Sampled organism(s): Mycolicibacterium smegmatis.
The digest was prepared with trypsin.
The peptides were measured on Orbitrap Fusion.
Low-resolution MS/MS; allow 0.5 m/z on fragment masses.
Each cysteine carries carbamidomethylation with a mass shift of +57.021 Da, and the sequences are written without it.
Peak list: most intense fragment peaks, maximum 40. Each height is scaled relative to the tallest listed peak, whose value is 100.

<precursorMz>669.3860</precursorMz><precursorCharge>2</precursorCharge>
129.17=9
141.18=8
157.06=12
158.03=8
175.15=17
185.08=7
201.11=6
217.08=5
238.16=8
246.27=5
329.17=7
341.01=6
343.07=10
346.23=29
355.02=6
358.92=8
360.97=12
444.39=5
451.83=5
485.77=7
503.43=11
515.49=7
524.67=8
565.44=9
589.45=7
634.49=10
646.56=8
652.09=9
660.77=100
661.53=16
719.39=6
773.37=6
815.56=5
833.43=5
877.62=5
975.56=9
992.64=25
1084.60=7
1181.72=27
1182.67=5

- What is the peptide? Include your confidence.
  RPVVIVVNDNGR
Match confidence: 99%

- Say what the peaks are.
  175.15,y1 +R
346.23,y3 +NG
773.37,y7
1084.60,y10 +VVI
1181.72,y11 +P
565.44,b5
877.62,b8 +VVN
992.64,b9 +D
157.06,y1-H2O
329.17,y3-NH3
646.56,b6-H2O
975.56,b9-NH3
129.17,a1
660.77,parent-H2O++
1182.67,y11 iso1

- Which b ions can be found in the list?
  b5, b8 and b9.

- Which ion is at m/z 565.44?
  m/z: 565.44 | Ion: b5 | Description: the first 5 residues (RPVVI), charge 1+